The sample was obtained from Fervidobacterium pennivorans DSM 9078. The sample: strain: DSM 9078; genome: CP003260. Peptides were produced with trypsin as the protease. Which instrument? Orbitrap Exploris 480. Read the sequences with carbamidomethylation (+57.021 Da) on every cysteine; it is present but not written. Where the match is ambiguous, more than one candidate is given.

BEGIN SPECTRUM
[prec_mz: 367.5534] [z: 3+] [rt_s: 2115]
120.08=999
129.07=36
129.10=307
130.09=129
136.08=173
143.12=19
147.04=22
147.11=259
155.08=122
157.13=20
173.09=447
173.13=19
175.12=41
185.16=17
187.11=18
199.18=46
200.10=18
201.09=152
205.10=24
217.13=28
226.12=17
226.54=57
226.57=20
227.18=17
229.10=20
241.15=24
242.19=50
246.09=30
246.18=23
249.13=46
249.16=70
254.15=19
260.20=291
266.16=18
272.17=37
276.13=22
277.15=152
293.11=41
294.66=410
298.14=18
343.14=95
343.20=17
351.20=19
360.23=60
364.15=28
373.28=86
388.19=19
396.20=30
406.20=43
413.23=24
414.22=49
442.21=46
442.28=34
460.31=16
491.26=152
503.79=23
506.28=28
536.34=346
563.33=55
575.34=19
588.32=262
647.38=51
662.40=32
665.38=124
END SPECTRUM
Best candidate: KHFLDTVLK
Probability: 99%
Also possible: nothing close
Calculated monoisotopic mass: 1099.6390 Da
Intensity explained: 37%
Cleavages seen: 6 of 8
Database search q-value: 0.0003
From protein: Tetratricopeptide repeat protein (Ferpe_0241, H9UA47)
Protein positions: 162-170
Species: Fervidobacterium pennivorans
Residues whose order the peaks leave open: K1-H2, T6-V7
Marked peaks: imm F (120.08), y1-H2O (129.10), y1-NH3 (130.09), y1 (147.11), y2-H2O (242.19), b2-NH3 (249.13), y2 (260.20), b2 (266.16), b3-NH3 (396.20), b3 (413.23), y4 (460.31), y5 (575.34)